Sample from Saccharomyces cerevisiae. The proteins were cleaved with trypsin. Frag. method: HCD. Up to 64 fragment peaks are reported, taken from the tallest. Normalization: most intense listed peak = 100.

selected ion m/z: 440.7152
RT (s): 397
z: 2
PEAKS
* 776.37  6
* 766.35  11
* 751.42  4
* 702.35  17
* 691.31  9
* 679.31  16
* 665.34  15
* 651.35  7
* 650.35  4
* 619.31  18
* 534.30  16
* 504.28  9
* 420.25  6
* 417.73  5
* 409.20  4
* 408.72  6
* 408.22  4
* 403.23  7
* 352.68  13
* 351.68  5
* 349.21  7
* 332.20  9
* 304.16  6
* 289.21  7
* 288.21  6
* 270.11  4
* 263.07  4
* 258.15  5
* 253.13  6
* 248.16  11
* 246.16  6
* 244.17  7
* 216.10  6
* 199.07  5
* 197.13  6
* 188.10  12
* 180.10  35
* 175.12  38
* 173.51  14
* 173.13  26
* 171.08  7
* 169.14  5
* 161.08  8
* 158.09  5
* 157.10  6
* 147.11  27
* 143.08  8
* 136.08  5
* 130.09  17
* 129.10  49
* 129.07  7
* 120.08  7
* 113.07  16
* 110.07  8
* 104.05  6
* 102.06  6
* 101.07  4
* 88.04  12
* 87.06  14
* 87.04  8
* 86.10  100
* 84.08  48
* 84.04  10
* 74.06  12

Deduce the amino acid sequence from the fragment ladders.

A precursor at m/z 440.7152 with charge 2+ means a neutral mass of 879.416 Da.

The y series goes from the C-terminus, and its starting value is water plus a proton (19.018):
y1 147.11: +128.09 = K
y2 248.16: +101.05 = T
y3 349.21: +101.05 = T
y4 420.25: +71.04 = A
y5 534.30: +114.05 = N
y6 665.34: +131.04 = M
From the last y ion up to MH+: 215.08 = tentatively N + T, or Q + S, order unknown

These steps get as far as [215.08 Da]MNATTK, leaving the gaps open.

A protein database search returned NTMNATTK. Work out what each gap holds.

The gap of 215.08 is NT, calculated 215.091.
Total: 879.412 Da calculated, 879.416 Da from the precursor.

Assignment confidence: confident
Ions assigned: imm. T 74.06, imm. K-NH3 84.08, a1 87.06, imm. M 104.05, y1-H2O 129.10, y1-NH3 130.09, y1 147.11, a2 188.10, b2-NH3 199.07, b2 216.10, y2 248.16, y3 349.21, y4 420.25, y5 534.30, y6 665.34